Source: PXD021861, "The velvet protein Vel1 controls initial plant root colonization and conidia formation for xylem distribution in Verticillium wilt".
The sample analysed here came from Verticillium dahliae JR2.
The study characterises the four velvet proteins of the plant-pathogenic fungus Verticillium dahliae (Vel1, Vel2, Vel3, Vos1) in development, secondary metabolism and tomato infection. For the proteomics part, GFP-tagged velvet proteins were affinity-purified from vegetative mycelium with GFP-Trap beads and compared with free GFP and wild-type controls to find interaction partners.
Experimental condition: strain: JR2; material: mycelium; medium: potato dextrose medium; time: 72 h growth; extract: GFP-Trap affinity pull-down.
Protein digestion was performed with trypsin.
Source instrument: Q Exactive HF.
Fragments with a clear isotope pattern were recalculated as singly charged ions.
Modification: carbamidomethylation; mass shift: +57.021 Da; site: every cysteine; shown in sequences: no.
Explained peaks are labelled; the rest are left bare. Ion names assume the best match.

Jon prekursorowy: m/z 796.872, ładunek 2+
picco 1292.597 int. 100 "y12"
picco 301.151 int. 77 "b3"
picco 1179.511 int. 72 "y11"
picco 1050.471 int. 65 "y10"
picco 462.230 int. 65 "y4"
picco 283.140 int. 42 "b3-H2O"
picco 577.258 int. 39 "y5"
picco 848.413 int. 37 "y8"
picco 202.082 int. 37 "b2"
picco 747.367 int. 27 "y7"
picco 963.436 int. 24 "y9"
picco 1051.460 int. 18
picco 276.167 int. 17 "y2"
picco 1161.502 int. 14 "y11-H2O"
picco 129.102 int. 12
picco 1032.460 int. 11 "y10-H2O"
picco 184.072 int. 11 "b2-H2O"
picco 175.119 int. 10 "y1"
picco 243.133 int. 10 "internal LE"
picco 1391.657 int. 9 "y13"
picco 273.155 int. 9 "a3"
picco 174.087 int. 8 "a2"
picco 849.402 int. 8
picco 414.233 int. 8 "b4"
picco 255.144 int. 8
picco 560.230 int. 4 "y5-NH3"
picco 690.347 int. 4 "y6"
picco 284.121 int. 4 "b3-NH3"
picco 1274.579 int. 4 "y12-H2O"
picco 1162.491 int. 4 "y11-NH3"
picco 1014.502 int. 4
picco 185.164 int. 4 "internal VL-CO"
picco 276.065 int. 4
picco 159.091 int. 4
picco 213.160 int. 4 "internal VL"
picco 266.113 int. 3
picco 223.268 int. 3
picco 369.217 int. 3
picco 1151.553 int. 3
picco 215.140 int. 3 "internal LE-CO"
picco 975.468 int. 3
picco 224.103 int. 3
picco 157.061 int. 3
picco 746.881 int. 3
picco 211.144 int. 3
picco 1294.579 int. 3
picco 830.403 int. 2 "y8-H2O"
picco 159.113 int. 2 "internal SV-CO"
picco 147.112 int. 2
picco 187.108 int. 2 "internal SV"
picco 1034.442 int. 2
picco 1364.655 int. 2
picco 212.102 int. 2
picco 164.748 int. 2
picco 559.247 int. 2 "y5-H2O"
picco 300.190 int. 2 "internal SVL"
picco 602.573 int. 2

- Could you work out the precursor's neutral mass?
  By the relation M = (m/z − 1.00728) × 2, M is 1591.729 Da.

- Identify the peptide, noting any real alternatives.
  NSVLESDTGLN[Deamidated]GETR
Conf.: very strong, 99%